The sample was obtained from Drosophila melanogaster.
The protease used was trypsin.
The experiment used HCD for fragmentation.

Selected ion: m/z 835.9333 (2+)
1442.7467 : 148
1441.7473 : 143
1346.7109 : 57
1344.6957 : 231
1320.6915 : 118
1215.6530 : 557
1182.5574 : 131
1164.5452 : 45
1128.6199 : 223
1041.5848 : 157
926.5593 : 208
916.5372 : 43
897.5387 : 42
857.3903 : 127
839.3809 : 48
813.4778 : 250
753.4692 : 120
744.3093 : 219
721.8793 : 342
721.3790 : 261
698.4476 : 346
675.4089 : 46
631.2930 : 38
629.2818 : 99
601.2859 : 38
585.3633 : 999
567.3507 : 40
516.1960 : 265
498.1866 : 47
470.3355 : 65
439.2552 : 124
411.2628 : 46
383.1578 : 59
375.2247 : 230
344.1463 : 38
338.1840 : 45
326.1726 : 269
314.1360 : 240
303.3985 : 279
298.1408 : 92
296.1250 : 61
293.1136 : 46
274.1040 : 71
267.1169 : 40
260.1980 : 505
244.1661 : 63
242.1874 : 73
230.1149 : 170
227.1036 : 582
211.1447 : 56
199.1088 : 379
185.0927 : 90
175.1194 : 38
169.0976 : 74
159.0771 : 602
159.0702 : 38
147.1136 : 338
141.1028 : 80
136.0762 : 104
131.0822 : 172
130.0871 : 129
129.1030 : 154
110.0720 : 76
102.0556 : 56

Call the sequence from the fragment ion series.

The uncharged mass of the precursor at m/z 835.9333 (2+) is 1669.852 Da.

y series, C-terminal end first, starting from the mass of water plus a proton (19.018):
y1 147.1136: +128.0958 = K
y2 260.1980: +113.0844 = L/I
y3 375.2247: +115.0267 = D
y5 585.3633: +210.1386 = a gap that may be L/I + P (this step gives no order)
y6 698.4476: +113.0843 = L/I
y7 813.4778: +115.0302 = D
y8 926.5593: +113.0815 = L/I
y9 1041.5848: +115.0255 = D
y10 1128.6199: +87.0351 = S
y11 1215.6530: +87.0331 = S
y12 1344.6957: +129.0427 = E
y13 1441.7473: +97.0516 = P
From the end of the y ladder to the whole peptide (MH+): 229.11 = a gap that may be Q + T (this step gives no order)

b series from the N-terminal end, starting value H+ (1.007):
b2 159.0771: +158.0698 = a gap that may be A + S, or G + T (this step gives no order)
b3 230.1149: +71.0378 = A

These singly charged ions give only part of the sequence: <158.0698>APESSDLDL<210.1386>DLK. Each L may be isoleucine.

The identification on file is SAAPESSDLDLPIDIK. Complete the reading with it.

- SA: calculated 158.069, observed 158.0698
- PI: calculated 210.137, observed 210.1386
The peptide's calculated mass is 1669.841 Da.

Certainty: very strong
Fragment annotation: 147.1136 = y1 +K, 260.1980 = y2 +I, 375.2247 = y3 +D, 585.3633 = y5 +PI, 698.4476 = y6 +L, 813.4778 = y7 +D, 926.5593 = y8 +L, 1041.5848 = y9 +D, 1128.6199 = y10 +S, 1215.6530 = y11 +S, 1344.6957 = y12 +E, 1441.7473 = y13 +P, 721.3790 = y13(2+), 159.0771 = b2 +SA, 230.1149 = b3 +A, 129.1030 = y1-H2O, 130.0871 = y1-NH3, 242.1874 = y2-H2O, 567.3507 = y5-H2O, 131.0822 = a2, 141.1028 = int. AP-CO, 169.0976 = int. AP, 199.1088 = int. PE-CO, 211.1447 = int. LP, 227.1036 = int. PE, 296.1250 = int. PES-H2O, 298.1408 = int. APE, 314.1360 = int. PES, 326.1726 = int. DLP, 344.1463 = int. DLD, 439.2552 = int. LDLP, 516.1960 = int. PESSD, 629.2818 = int. PESSDL, 102.0556 = E immonium, 721.8793 = y13(2+) iso1, 1442.7467 = y13 iso1